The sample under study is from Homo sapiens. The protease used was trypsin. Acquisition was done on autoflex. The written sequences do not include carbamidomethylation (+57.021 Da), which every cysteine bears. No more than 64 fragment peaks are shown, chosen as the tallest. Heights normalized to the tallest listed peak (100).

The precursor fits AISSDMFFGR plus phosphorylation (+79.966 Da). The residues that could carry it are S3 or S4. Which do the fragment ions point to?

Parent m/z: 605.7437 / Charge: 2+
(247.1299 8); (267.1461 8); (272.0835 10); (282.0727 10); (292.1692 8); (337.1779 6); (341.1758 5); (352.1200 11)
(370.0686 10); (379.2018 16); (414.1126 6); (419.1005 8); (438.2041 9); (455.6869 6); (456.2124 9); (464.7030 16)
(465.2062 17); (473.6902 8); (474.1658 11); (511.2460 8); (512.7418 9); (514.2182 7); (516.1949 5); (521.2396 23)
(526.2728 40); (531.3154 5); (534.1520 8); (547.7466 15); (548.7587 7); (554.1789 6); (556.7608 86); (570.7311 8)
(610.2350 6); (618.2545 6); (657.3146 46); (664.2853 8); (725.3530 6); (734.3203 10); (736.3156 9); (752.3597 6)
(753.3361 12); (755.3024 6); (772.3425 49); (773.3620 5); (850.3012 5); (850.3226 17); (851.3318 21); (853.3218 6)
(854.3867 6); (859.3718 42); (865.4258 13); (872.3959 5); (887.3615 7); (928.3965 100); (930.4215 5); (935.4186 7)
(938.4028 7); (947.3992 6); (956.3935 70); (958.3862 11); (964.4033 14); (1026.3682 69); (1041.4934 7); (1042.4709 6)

Supporting ion data: b3 at 352.1200 and y7 at 859.3718. Fit: S3, not S4. So it is S3: AIS[+79.9663]SDMFFGR.

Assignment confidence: secure
Explained peaks:
341.1758 → b4-H3PO4
352.1200 → b3
379.2018 → y3
456.2124 → b5-H3PO4
464.7030 → y8-H3PO4++
465.2062 → y8-H3PO4++ isotope
521.2396 → y9-H3PO4++
526.2728 → y4
554.1789 → b5
556.7608 → p-H3PO4++
657.3146 → y5
734.3203 → b7-H3PO4
755.3024 → y6-NH3
772.3425 → y6
859.3718 → y7
928.3965 → y8-H3PO4
938.4028 → b9-H3PO4
1026.3682 → y8
1041.4934 → y9-H3PO4